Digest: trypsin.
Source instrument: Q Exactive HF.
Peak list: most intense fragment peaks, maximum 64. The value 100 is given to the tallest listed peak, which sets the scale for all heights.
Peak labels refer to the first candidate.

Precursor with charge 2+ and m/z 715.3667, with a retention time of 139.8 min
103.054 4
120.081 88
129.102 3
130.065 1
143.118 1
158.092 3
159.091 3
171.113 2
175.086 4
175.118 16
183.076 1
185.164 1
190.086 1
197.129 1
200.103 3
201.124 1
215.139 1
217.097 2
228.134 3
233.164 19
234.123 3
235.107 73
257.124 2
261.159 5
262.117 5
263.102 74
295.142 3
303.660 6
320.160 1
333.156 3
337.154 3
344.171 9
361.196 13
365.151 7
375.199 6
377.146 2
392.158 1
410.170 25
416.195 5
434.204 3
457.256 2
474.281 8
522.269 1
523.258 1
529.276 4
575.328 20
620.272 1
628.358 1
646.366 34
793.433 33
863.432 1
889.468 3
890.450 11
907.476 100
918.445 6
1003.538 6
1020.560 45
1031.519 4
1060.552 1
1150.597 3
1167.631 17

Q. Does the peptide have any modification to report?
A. No modifications to list.

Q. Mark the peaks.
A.
175.118: y(1)
361.196: y(2)
474.281: y(3)
575.328: y(4)
646.366: y(5)
793.433: y(6)
907.476: y(7)
1020.560: y(8)
1167.631: y(9)
263.102: b(2)
410.170: b(3)
523.258: b(4)
158.092: y(1)-NH3
344.171: y(2)-NH3
457.256: y(3)-NH3
628.358: y(5)-H2O
889.468: y(7)-H2O
890.450: y(7)-NH3
1003.538: y(8)-NH3
1150.597: y(9)-NH3
392.158: b(3)-H2O
620.272: b(5)-NH3
235.107: a(2)
197.129: internal TI-H2O
215.139: internal TI
228.134: internal IN
233.164: internal FI-CO
234.123: internal NF-CO
261.159: internal FI
262.117: internal NF
295.142: internal FF
320.160: internal FAT
333.156: internal NFA
375.199: internal FIN
434.204: internal NFAT
522.269: internal FFIN
120.081: Imm-F
159.091: Imm-W

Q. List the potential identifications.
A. {"DFFINFATIWR": 0.99}

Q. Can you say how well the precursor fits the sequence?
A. Theoretical m/z 715.3668; mass error -0.1 ppm.

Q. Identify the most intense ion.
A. Assignment for m/z 907.476: y(7), i.e. the last 7 residues (NFATIWR), charge 1+.

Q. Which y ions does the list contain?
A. y1, y2, y3, y4, y5, y6, y7, y8 and y9.